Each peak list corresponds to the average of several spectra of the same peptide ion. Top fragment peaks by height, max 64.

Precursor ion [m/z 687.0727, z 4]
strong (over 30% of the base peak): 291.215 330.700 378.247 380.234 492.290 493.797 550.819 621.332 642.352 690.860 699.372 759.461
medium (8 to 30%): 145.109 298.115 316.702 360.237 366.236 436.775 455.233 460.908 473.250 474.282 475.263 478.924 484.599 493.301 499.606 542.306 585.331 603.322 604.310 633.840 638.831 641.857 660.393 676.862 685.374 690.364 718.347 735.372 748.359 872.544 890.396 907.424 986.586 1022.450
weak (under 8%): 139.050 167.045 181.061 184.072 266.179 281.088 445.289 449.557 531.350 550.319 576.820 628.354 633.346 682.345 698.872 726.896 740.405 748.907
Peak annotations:
492.290	y3
378.247	y2
493.797	b6^2
699.372	b10-98^2
550.819	b7^2
330.700	b3^2
380.234	b4^2
291.215	y1
642.352	b9-98^2
621.332	y4
759.461	b4
585.331	b8-98^2
475.263	y3-17
542.306	b7-17^2
493.301	y3 isotope
436.775	b5^2
660.393	b3
603.322	y4-18
872.544	b5
735.372	y5
986.586	b6
1022.450	y8
907.424	y7
474.282	y3-18
718.347	y5-17
890.396	y7-17
145.109	intact tag
604.310	y4-17
748.359	b10^2
360.237	y2-18
531.350	b2
266.179	b2^2
748.907	b11-98^2
Likeliest peptide: (+144.10)-K(+144.10)NEVLNNS(+79.97)NNVEDGDNENSK(+144.10), probability 99%
Mods: an iTRAQ 4-plex tag on the N-terminus, an iTRAQ 4-plex tag on K1, phosphorylation on S8 and an iTRAQ 4-plex tag on K20 | Calculated mass: 2744.2616 Da | Explained intensity: 75% | Backbone bonds with an ion: 14 of 19 | Protein match: P-type sodium-transporting ATPase4 (ATP4, A0A143ZZK9) | Position in protein: 62-81 | Species: Plasmodium falciparum

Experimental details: The sample comes from Plasmodium falciparum. The spectra were recorded with HCD fragmentation.